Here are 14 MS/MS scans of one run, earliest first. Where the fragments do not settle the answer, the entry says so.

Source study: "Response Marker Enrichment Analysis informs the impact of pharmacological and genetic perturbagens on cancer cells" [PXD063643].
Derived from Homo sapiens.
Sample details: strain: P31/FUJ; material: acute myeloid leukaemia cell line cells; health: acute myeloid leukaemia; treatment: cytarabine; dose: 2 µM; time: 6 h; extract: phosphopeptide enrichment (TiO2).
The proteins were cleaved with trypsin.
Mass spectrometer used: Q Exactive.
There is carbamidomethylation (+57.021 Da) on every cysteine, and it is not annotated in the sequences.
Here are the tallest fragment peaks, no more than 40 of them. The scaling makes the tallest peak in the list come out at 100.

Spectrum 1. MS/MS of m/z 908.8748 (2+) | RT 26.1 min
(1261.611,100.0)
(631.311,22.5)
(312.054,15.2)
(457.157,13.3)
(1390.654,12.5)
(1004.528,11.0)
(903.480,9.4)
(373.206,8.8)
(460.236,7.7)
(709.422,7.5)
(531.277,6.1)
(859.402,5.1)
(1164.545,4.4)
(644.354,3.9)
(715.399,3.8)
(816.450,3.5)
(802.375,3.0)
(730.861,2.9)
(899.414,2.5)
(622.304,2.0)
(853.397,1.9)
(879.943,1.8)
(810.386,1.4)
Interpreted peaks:
* 373.21 = y3+ +PEK
* 460.24 = y4+ +S
* 816.45 = y8+
Putative peptide: TIGS(+79.97)TY(+79.97)M(+15.99)AVSGLSPEK 10%; else TIGS(+79.97)T(+79.97)YM(+15.99)AVSGLSPEK 5%; else TIGST(+79.97)Y(+79.97)M(+15.99)AVSGLSPEK 5%; else T(+79.97)IGS(+79.97)TYM(+15.99)AVSGLSPEK 5%

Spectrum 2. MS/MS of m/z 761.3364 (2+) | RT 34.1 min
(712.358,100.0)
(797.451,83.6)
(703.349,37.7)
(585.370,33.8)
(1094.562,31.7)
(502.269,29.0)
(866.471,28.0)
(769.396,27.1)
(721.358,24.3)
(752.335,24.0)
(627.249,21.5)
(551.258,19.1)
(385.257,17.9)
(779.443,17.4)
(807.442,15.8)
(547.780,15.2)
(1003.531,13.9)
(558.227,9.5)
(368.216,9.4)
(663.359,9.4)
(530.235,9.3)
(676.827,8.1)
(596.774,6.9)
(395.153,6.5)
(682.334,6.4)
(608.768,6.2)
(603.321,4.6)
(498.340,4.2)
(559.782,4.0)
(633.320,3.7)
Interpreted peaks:
* 385.26 = y3+ +PLR
* 498.34 = y4+ +L
* 585.37 = y5+ +S
* 797.45 = y7+ +PD
* 551.26 = y9++ +HS(+79.97)
* 608.77 = y10++ +D
* 558.23 = b5+
* 779.44 = y7-H2O+
* 866.47 = y8-H3PO4+
* 1003.53 = y9-H3PO4+
* 502.27 = y9-H3PO4++
* 559.78 = y10-H3PO4++
* 633.32 = y11-H3PO4++
* 676.83 = y12-H3PO4++
* 627.25 = b6-H3PO4+
* 530.24 = a5+
* 712.36 = precursor-H3PO4++
* 752.34 = precursor-H2O++
Putative peptide: ASFDHS(+79.97)PDSLPLR 90%

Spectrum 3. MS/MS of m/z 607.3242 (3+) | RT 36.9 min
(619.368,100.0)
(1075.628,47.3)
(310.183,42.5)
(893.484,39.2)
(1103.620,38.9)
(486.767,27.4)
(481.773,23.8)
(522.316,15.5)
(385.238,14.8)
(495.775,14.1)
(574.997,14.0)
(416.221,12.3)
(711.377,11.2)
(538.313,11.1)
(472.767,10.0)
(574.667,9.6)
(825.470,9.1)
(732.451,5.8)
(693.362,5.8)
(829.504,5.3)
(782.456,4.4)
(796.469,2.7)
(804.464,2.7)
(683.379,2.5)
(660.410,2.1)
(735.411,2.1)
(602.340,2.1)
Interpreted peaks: none made
Putative peptide: none found

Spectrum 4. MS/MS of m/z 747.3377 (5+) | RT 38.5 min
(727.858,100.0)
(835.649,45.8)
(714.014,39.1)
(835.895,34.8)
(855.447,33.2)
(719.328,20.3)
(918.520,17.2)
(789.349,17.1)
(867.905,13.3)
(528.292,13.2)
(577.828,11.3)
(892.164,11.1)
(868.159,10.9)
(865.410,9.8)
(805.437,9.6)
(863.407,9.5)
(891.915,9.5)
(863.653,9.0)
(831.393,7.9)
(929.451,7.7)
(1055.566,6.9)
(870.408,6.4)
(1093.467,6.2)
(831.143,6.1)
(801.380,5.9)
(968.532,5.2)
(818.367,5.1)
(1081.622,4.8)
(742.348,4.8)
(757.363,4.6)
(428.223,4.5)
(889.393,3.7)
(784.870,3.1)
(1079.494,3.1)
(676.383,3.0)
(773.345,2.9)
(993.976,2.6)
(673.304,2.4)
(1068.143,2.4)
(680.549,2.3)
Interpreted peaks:
* 676.38 = y6+
* 805.44 = y7+ +E
* 918.52 = y8+ +L
* 1055.57 = y9+ +H
* 528.29 = y9++
* 577.83 = y10++ +V
* 865.41 = y15++
* 929.45 = y16++ +K
* 993.98 = y17++ +E
* 889.39 = b16-H3PO4++
Putative peptide: S(+79.97)PEGEQEDRPGLHAYEKEDSDEVHLEELSLSK 90%

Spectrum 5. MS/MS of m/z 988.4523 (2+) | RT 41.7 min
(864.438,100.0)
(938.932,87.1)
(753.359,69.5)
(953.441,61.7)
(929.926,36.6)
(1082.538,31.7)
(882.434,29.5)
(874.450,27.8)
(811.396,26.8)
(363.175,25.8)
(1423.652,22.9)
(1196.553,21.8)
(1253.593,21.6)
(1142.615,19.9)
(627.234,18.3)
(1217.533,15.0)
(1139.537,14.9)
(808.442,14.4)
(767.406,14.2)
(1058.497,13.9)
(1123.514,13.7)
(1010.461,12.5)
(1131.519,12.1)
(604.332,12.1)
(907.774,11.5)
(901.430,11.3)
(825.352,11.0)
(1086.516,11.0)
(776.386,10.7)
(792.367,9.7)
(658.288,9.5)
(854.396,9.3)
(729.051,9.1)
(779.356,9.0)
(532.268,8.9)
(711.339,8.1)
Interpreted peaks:
* 811.40 = y6+
* 882.43 = y7+ +A
* 1082.54 = y9+ +TV
* 938.93 = y16++
* 779.36 = b7+
* 1423.65 = y12-NH3+
* 929.93 = y16-H2O++
Putative peptide: VS(+79.97)PATRSDTVATMM(+15.99)REK 25%; else VSPATRS(+79.97)DTVATM(+15.99)MREK 25%; else VS(+79.97)PATRSDTVATM(+15.99)MREK 15%; else VSPAT(+79.97)RSDTVATM(+15.99)MREK 10%

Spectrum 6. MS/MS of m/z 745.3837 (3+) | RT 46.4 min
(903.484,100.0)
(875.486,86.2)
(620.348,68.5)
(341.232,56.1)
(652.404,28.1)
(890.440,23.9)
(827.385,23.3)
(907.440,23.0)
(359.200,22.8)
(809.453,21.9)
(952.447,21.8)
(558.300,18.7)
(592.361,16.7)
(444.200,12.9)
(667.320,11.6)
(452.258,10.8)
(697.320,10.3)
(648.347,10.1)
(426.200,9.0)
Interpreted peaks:
* 652.40 = y6+
* 890.44 = y8+ +GT(+79.97)
* 452.26 = b4+
* 620.35 = b6+ +PA
* 359.20 = b7++ +P
* 903.48 = b8+ +W
* 875.49 = a8+
Putative peptide: RPPTPAPWPSSGLGT(+79.97)PLTPPK 80%

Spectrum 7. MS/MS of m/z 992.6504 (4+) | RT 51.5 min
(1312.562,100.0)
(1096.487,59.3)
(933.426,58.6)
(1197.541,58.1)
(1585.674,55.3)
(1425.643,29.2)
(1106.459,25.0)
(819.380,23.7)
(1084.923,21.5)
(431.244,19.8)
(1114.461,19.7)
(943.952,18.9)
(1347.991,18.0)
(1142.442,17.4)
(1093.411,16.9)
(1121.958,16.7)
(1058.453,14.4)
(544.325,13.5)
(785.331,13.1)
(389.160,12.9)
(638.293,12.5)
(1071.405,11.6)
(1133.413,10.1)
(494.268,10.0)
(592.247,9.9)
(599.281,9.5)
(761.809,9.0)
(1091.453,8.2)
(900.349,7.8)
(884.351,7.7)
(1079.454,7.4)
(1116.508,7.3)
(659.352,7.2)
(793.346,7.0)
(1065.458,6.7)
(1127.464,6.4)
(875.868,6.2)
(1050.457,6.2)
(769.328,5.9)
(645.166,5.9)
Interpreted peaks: none made
Putative peptide: no peptide assigned

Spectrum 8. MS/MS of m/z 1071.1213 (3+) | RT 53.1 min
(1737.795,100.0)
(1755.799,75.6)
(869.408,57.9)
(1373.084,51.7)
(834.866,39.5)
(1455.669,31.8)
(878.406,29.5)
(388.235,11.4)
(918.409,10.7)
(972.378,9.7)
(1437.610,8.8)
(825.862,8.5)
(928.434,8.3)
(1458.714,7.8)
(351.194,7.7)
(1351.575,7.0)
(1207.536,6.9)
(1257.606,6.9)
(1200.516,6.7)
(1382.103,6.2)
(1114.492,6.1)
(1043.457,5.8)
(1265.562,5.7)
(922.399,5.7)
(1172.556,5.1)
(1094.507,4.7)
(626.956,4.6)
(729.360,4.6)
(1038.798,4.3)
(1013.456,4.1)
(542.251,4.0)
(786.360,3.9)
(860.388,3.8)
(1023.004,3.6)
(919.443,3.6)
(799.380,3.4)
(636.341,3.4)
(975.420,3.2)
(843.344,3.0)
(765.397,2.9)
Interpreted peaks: none made
Putative peptide: unassigned

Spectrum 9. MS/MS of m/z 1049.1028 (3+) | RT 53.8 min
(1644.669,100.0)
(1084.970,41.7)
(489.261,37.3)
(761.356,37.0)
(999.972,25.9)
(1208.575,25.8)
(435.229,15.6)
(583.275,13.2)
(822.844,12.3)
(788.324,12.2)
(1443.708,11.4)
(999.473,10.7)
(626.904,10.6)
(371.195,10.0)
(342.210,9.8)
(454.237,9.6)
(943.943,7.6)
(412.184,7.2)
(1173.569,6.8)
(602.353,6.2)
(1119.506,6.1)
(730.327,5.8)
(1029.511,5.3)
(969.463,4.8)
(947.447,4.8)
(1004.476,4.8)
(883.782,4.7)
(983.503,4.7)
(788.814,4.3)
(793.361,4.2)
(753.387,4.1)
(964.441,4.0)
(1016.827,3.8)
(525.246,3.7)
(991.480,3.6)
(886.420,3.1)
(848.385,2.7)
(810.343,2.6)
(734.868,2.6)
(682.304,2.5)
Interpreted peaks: none made
Putative peptide: no confident match

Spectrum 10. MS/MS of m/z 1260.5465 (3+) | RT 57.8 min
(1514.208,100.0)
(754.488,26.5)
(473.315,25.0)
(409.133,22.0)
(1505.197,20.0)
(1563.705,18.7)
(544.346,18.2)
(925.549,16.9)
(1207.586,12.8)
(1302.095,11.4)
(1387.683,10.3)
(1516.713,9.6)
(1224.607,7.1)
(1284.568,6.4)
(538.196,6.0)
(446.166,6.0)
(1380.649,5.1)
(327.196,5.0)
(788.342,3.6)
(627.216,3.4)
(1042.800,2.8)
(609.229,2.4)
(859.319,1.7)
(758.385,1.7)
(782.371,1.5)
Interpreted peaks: none made
Putative peptide: not identified

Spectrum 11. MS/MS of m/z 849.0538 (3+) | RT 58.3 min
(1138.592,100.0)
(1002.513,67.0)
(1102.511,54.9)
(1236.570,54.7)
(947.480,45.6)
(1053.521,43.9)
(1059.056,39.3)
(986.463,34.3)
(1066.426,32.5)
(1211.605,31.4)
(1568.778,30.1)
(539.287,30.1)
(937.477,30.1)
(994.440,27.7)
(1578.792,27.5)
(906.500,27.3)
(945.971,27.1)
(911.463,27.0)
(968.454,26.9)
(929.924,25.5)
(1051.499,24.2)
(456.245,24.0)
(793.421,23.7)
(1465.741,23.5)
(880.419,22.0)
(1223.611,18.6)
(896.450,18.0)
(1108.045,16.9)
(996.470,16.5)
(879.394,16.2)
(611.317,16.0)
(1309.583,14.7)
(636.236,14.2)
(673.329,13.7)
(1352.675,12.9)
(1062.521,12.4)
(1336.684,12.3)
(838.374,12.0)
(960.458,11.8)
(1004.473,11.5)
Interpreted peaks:
* 456.25 = y4+
* 879.39 = y8+
* 994.44 = y9+ +D
* 1309.58 = y12+ +PFA
* 960.46 = y17++
* 1236.57 = b10+
* 539.29 = y5-H3PO4+
* 896.45 = y9-H3PO4+
* 1211.61 = y12-H3PO4+
* 911.46 = y17-H3PO4++
* 1051.50 = y19-H3PO4++
* 1108.05 = y20-H3PO4++
* 1138.59 = b10-H3PO4+
* 1568.78 = b14-H3PO4+
* 996.47 = b18-H3PO4++
* 1102.51 = b20-H3PO4++
* 611.32 = PERLD internal
Putative peptide: TMIIS(+79.97)PERLDPFADGGKT(+79.97)PDPK 90%

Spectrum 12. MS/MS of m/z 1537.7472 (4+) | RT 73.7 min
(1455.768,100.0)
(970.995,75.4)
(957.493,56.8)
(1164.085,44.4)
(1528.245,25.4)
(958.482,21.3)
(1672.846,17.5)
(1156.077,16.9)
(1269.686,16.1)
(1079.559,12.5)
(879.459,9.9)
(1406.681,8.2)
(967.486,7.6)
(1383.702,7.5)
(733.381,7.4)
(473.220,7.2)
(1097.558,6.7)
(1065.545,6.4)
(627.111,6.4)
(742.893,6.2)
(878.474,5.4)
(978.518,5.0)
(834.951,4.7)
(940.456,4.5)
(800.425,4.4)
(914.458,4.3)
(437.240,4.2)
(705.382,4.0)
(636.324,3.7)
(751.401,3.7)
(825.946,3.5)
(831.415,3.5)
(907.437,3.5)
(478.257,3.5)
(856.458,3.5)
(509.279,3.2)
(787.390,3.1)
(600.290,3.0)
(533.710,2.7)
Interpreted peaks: none made
Putative peptide: unidentified

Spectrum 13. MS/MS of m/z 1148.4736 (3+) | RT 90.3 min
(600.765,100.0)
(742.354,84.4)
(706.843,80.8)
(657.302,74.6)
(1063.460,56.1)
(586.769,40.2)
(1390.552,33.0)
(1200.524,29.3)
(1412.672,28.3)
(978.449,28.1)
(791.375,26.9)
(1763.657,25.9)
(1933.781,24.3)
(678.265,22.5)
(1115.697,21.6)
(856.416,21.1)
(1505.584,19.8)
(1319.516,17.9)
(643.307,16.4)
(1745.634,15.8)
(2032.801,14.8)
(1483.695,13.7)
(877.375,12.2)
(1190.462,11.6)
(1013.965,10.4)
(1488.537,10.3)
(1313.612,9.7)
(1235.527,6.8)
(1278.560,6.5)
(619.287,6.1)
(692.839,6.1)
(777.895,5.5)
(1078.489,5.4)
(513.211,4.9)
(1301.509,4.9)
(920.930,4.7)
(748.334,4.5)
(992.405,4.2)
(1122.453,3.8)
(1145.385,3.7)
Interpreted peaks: none made
Putative peptide: unidentified

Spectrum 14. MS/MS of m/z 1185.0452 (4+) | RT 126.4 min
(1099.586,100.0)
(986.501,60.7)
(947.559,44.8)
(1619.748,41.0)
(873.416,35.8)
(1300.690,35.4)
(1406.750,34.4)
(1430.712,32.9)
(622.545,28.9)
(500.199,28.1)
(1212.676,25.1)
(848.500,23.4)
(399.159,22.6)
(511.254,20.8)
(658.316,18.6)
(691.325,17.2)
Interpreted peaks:
* 511.25 = y4+
* 873.42 = y7+ +NTF
* 986.50 = y8+ +I
* 1099.59 = y9+ +I
* 1212.68 = y10+ +L
Putative peptide: (+42.01)-PEETQTQDQPM(+15.99)EEEEVETFAFQAEIAQLMSLIINTFYSNK 35%; else (+42.01)-PEETQTQDQPMEEEEVETFAFQAEIAQLM(+15.99)SLIINTFYSNK 25%